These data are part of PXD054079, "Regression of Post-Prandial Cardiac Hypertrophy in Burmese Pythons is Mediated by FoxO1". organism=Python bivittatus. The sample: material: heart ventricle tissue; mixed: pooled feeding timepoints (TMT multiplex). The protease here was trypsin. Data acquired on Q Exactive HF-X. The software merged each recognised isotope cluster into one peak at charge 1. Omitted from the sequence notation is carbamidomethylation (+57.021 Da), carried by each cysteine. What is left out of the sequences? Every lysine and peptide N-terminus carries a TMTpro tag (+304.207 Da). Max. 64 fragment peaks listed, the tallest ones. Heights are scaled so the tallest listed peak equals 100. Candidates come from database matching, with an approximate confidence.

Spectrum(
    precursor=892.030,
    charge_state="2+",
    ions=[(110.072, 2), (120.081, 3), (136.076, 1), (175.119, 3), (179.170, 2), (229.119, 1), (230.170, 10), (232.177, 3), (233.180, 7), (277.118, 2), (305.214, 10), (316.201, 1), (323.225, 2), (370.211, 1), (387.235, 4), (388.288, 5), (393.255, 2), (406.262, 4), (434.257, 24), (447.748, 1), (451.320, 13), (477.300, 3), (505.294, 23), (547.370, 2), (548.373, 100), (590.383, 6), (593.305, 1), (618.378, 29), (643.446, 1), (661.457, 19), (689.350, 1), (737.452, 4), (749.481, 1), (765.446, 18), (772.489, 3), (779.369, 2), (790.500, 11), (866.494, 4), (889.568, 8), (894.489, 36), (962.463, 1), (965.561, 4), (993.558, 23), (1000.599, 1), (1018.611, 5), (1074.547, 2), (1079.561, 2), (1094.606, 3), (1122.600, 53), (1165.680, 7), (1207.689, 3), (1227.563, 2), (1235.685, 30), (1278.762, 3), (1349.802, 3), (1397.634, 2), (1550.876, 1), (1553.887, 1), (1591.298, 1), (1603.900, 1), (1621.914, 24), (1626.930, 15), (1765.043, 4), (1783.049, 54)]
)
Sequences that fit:
1. EALFEVELPK (confident)
Modified residues: only the fixed ones | Calculated mass: 1782.0424 Da | Intensity explained: 82% | Bonds covered: 9 of 9 | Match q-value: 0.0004 | Organism: Python bivittatus | Measured neutral mass: 1782.045 Da | Order not shown by the fragments: none
Annotated peaks: 120.081 immonium F | 229.119 int(EV) | 277.118 int(FE) | 305.214 whole tag | 406.262 a1 | 434.257 b1 | 451.320 y1 | 477.300 a2 | 505.294 b2 | 548.373 y2 | 590.383 a3 | 618.378 b3 | 643.446 y3-H2O | 661.457 y3 | 737.452 a4 | 765.446 b4 | 772.489 y4-H2O | 790.500 y4 | 866.494 a5 | 889.568 y5 | 894.489 b5 | 965.561 a6 | 993.558 b6 | 1000.599 y6-H2O | 1018.611 y6 | 1094.606 a7 | 1122.600 b7 | 1165.680 y7 | 1207.689 a8 | 1235.685 b8 | 1278.762 y8 | 1349.802 y9 | 1783.049 parent